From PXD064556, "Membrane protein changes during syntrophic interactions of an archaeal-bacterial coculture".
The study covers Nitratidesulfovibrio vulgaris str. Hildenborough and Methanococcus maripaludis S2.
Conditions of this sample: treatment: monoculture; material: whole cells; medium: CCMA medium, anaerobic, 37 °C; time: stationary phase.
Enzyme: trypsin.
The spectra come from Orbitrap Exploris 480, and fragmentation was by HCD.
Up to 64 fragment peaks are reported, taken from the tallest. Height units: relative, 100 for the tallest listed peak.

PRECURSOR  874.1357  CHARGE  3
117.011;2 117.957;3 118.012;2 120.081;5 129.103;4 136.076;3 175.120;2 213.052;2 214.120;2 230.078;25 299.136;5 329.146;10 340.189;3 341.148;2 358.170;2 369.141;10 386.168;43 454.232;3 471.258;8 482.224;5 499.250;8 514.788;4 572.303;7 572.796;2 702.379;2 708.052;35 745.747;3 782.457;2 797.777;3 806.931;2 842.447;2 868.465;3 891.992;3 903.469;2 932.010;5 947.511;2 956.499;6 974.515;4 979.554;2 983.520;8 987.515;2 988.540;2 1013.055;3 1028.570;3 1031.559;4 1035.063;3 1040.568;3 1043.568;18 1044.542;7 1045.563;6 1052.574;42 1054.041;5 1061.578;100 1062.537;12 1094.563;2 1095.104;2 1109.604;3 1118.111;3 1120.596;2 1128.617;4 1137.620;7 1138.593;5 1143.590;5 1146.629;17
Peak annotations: y1 = 175.120, y8 = 1028.570, y8++ = 514.788, y9 = 1143.590, y9++ = 572.303, y14++ = 806.931, y15++ = 842.447, y16++ = 891.992, y17++ = 956.499, y18++ = 1013.055, y19++ = 1061.578, y20++ = 1118.111, y21++ = 1146.629, y22+++ = 797.777, b2 = 230.078, b3 = 329.146, b4 = 386.168, b5 = 499.250, y17-H2O++ = 947.511, y19-H2O++ = 1052.574, y20-NH3++ = 1109.604, y21-H2O++ = 1137.620, b2-NH3 = 213.052, b4-NH3 = 369.141, b5-NH3 = 482.224, a4 = 358.170, a5 = 471.258, prec-NH3+++ = 868.465, NV internal = 214.120, PIE internal = 340.189
Putative peptide: DNVGIPIEVAIAAVDDRLREQGNR (confidence 0.99)
Calculated mass: 2619.3729 Da; Precursor error: +4.7 ppm; Matched intensity: 66%; Backbone bonds with an ion: 12 of 23; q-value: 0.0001; Protein match: Archaeal glutamate synthase [NADPH] (gltB, Q6M137); Protein positions: 359-382; Taxon: Methanococcus maripaludis; Neutral mass: 2619.385 Da